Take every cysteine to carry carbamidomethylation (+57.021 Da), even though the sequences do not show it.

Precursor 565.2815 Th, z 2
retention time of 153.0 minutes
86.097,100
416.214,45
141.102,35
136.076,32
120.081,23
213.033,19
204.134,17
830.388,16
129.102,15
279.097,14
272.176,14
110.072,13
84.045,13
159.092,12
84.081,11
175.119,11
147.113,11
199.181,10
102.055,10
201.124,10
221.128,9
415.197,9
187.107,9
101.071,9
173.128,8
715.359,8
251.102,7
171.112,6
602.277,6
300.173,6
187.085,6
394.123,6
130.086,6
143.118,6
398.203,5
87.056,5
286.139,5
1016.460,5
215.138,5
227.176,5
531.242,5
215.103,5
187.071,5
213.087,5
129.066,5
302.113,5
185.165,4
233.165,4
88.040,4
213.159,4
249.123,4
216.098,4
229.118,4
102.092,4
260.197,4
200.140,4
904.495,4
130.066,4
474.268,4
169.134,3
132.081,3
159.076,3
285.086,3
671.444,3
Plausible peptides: {"IWDLADPDGK": "99%"}
Modifications: none
Formula: C51H76N12O17
Mass error: +2.9 ppm
Explained intensity: 51%
Backbone bonds with an ion: 8 of 9
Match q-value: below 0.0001
Source protein: Epidermal growth factor receptor substrate 15-like 1 isoform X1 (eps15l1a, A0A8M9PFY2)
Taxon: Danio rerio
Order not fixed by the main ion series: P7-D8
Assigned peaks:
ion	m/z
K-NH3 immonium	84.081
L/I immonium	86.097
D immonium	88.040
y1-H2O+	129.102
y1-NH3+	130.086
y1+	147.113
int. AD-CO	159.076
W immonium	159.092
int. AD	187.071
y2-NH3+	187.107
int. DL-CO	201.124
y2+	204.134
int. DP	213.087
int. DL	229.118
a2+	272.176
b2+	300.173
int. WD	302.113
y4-H2O+	398.203
b3+	415.197
y4+	416.214
y5+	531.242
y6+	602.277
y7+	715.359
y8+	830.388
y9+	1016.460

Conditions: Species sampled: Danio rerio. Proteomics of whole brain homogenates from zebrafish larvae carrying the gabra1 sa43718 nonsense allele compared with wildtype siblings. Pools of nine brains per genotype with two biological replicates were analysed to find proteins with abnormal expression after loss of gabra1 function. TCA precipitation, PreOmics iST tryptic digestion, C18 nanoLC (180 min gradient), Q Exactive Plus DDA top10 positive mode, label-free spectral counts. The sample: material: whole brain homogenate. Enzyme: trypsin.